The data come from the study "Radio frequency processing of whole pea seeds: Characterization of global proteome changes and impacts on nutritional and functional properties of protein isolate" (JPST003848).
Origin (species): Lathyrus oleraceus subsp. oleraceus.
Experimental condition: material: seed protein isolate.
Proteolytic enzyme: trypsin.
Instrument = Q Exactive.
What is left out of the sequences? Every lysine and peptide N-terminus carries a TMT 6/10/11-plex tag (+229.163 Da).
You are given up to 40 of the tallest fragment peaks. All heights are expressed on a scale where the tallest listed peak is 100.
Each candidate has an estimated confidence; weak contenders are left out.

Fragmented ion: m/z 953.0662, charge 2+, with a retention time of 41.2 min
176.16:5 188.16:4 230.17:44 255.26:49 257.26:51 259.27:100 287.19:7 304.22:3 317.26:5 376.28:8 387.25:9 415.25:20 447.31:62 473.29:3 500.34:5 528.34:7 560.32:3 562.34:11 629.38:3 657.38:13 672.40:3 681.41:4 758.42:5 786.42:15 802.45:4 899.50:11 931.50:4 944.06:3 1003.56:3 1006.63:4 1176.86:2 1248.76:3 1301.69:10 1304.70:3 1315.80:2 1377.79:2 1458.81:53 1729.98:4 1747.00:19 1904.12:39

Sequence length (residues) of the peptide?
11 residues.

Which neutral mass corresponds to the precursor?
1904.118 Da; that is (m/z − 1.00728) times 2.

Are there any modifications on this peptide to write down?
Yes, modified as follows: deamidation on N9.

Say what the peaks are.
[(376.28, "y1"), (447.31, "y2"), (562.34, "y3"), (1006.63, "y5"), (1248.76, "y7"), (1377.79, "y8"), (287.19, "b1"), (415.25, "b2"), (528.34, "b3"), (657.38, "b4"), (786.42, "b5"), (899.50, "b6"), (672.40, "b8++"), (1458.81, "b9"), (387.25, "a2"), (500.34, "a3"), (629.38, "a4"), (758.42, "a5"), (944.06, "precursor-H2O++"), (560.32, "int(SKN[Deamidated])"), (230.17, "cleaved tag")]

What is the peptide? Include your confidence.
GQIEELSKN[Deamidated]AK
Match confidence: confident, 99%

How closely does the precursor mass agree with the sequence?
With a calculated m/z of 953.0666, the error comes to -0.5 ppm.